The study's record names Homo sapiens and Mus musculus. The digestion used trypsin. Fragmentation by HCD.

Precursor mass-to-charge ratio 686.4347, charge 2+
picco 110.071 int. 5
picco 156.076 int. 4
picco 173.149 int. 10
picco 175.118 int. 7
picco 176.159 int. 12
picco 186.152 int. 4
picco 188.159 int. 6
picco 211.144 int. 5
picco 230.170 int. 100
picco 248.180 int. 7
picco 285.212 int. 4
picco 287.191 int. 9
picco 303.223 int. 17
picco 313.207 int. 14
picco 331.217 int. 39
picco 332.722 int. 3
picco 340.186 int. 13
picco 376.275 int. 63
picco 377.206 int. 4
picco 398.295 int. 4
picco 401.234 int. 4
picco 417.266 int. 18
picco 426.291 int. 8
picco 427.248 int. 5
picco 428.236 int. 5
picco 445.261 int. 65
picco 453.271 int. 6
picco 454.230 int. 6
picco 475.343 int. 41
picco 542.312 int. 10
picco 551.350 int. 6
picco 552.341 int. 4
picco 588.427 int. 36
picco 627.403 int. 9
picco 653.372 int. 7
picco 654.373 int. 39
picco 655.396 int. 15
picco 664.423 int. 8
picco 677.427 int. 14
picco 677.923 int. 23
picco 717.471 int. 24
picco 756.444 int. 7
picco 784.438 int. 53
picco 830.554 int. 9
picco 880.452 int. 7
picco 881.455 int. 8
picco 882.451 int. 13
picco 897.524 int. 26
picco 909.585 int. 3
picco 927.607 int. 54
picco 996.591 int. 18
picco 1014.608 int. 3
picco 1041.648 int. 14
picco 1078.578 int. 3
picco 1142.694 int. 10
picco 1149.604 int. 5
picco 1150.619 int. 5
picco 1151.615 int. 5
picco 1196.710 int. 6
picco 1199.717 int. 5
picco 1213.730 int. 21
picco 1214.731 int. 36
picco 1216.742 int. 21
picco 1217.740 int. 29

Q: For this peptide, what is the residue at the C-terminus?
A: The residue is lysine (K).

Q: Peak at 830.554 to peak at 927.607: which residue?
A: Here the gap is 97.053, a match for proline (P) with its residue mass of 97.053.

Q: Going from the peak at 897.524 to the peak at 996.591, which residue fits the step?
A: The residue matching the gap of 99.067 is valine (V), residue mass 99.068.

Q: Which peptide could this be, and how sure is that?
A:
- [TMT6plex]-TNPLEIVK[TMT6plex] (confident, 99%)

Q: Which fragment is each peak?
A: y1 = 376.275, y2 = 475.343, y3 = 588.427, y4 = 717.471, y5 = 830.554, y6 = 927.607, y7 = 1041.648, b1 = 331.217, b2 = 445.261, b3 = 542.312, b4 = 655.396, b5 = 784.438, b6 = 897.524, b7 = 996.591, b2-H2O = 427.248, b2-NH3 = 428.236, a1 = 303.223, a2 = 417.266, a4 = 627.403, a5 = 756.444, precursor-H2O^2 = 677.427, precursor-NH3^2 = 677.923, PL internal = 211.144, PLE internal = 340.186, PLEI internal = 453.271, NPLE internal = 454.230, PLEIV internal = 552.341, cleaved tag = 230.170

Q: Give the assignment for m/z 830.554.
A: You are looking at y5 at m/z 830.554, which corresponds to the last 5 residues (LEIVK), charge 1+.

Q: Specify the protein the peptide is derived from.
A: Electrogenic aspartate/glutamate antiporter SLC25A12, mitochondrial (SLC25A12, O75746, Homo sapiens), residues 444 to 451 (other genes whose proteins hold it: 3).

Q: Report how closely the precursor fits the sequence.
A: The calculated value is m/z 686.4342, and the resulting error is +0.7 ppm.